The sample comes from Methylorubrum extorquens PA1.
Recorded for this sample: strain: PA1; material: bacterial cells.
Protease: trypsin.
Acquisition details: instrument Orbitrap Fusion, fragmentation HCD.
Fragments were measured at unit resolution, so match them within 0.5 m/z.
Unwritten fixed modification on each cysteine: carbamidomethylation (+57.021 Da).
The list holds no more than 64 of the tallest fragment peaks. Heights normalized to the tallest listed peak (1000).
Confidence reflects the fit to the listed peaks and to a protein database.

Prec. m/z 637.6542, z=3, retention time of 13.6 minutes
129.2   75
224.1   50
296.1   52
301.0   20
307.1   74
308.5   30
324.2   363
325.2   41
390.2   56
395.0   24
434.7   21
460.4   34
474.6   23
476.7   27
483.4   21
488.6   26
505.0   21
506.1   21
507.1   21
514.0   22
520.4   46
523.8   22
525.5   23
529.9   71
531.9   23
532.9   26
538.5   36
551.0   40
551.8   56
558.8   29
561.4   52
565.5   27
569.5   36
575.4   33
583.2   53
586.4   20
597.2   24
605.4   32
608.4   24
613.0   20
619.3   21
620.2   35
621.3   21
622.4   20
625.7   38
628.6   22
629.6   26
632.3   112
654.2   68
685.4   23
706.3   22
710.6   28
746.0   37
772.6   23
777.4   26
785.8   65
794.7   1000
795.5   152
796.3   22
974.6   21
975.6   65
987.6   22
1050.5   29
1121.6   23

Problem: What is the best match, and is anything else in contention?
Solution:
- WHPAIGKAEGSGSKDGGTR (prob. 99%)

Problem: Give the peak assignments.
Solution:
* 390.2 = y4
* 777.4 = y8
* 1050.5 = y11
* 1121.6 = y12
* 561.4 = y12^2
* 746.0 = y16^2
* 794.7 = y17^2
* 324.2 = b2
* 605.4 = b5
* 296.1 = a2

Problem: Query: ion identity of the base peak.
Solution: m/z 794.7 corresponds to y17^2, i.e. the last 17 residues (PAIGKAEGSGSKDGGTR), charge 2+.

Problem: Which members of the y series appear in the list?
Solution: y4, y8, y11, y12, y16 and y17.

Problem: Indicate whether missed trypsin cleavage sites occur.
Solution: 2 found, after K7 and K14.